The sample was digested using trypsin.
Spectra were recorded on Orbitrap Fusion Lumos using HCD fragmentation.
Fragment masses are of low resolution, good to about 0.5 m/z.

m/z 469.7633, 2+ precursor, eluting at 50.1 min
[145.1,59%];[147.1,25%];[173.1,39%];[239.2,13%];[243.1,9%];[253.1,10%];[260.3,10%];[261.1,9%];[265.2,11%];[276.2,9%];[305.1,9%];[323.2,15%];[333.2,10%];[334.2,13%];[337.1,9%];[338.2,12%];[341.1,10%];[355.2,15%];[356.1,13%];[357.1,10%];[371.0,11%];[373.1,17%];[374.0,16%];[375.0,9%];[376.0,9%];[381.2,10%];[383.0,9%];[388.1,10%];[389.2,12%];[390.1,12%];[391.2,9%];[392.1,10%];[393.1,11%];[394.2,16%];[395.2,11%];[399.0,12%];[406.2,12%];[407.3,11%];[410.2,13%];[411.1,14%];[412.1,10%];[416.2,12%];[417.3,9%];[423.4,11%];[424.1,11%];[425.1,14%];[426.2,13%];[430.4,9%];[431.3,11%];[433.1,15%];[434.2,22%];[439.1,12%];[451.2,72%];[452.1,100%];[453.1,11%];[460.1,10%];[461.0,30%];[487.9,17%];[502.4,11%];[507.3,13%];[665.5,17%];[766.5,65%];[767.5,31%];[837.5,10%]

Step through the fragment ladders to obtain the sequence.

The neutral mass is 937.512 Da for the 2+ precursor at m/z 469.7633.

Series: y; read from: C-terminus; start: water plus a proton (19.018):
y1 147.1: +128.1 = K/Q
y2 260.3: +113.2 = L/I
y3 373.1: +112.8 = L/I
y4 502.4: +129.3 = E
y5 665.5: +163.1 = Y
y6 766.5: +101.0 = T
y7 837.5: +71.0 = A
From the last y ion up to MH+: 101.0 = T

TATYELLK matches; calculated mass 937.512 Da. The mass differences alone cannot distinguish L from I or K from Q.

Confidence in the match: confident
Ion assignments: 145.1: a2 | 147.1: y1 | 173.1: b2 | 260.3: y2 | 373.1: y3 | 461.0: prec-H2O 2+ | 502.4: y4 | 665.5: y5 | 766.5: y6 | 767.5: y6 13C | 837.5: y7